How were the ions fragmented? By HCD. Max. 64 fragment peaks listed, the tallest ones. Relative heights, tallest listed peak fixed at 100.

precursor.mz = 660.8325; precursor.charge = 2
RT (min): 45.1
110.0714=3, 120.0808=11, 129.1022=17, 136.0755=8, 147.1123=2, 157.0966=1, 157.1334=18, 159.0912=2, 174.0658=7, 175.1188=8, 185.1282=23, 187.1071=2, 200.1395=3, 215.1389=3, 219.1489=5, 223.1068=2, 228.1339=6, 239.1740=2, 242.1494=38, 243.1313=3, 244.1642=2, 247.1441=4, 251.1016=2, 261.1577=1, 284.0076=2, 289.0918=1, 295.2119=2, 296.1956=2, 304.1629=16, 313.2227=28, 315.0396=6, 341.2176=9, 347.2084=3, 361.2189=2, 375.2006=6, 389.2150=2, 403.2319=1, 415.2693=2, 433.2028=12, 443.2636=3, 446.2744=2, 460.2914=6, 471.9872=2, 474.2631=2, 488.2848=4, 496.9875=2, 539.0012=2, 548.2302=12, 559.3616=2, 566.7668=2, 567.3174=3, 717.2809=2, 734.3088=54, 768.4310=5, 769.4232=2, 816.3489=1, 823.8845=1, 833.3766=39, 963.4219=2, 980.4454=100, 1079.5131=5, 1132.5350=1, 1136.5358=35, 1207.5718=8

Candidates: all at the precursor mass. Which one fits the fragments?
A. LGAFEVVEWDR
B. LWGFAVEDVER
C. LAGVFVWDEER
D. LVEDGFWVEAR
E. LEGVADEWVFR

LAGVFVWDEER, candidate C. b and y ions with a match: 5 for A, 4 for B, 14 for C, 4 for D and 3 for E.

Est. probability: 0.99
Peak assignments: 175.1188 (y1) | 304.1629 (y2) | 433.2028 (y3) | 548.2302 (y4) | 734.3088 (y5) | 833.3766 (y6) | 980.4454 (y7) | 1079.5131 (y8) | 1136.5358 (y9) | 1207.5718 (y10) | 185.1282 (b2) | 242.1494 (b3) | 341.2176 (b4) | 488.2848 (b5) | 717.2809 (y5-NH3) | 816.3489 (y6-NH3) | 963.4219 (y7-NH3) | 157.1334 (a2) | 313.2227 (a4) | 460.2914 (a5) | 129.1022 (internal GV-CO) | 157.0966 (internal GV) | 219.1489 (internal VF-CO) | 228.1339 (internal AGV) | 247.1441 (internal VF) | 375.2006 (internal AGVF) | 403.2319 (internal GVFV) | 120.0808 (imm. F) | 159.0912 (imm. W)